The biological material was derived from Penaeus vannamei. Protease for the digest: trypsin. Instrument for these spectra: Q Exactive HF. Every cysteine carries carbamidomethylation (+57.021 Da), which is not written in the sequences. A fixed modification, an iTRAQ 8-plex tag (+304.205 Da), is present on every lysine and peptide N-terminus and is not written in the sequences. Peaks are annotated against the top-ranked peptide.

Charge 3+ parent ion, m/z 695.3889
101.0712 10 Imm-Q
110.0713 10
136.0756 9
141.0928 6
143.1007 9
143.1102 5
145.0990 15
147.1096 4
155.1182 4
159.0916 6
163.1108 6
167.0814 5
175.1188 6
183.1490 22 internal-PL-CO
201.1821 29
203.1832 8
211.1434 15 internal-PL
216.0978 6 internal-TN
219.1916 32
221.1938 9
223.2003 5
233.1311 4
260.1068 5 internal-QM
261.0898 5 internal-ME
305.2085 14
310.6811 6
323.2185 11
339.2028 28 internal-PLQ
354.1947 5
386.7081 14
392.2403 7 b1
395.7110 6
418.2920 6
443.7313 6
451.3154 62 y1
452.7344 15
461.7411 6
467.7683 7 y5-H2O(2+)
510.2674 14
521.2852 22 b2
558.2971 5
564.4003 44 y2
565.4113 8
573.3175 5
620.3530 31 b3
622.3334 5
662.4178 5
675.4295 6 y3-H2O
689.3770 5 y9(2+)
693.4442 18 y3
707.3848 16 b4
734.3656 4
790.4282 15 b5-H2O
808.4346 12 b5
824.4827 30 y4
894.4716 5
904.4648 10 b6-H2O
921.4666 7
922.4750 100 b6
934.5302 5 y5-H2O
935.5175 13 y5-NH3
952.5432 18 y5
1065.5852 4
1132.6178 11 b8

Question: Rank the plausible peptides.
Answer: SEVSTNPLQMELK (confidence 99%)

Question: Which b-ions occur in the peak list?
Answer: b1, b2, b3, b4, b5, b6 and b8.

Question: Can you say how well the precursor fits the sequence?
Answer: Using the theoretical m/z of 695.3888, one obtains an error of +0.2 ppm.

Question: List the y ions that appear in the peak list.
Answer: y1, y2, y3, y4, y5 and y9.

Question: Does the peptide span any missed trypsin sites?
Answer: Missed cleavages: none.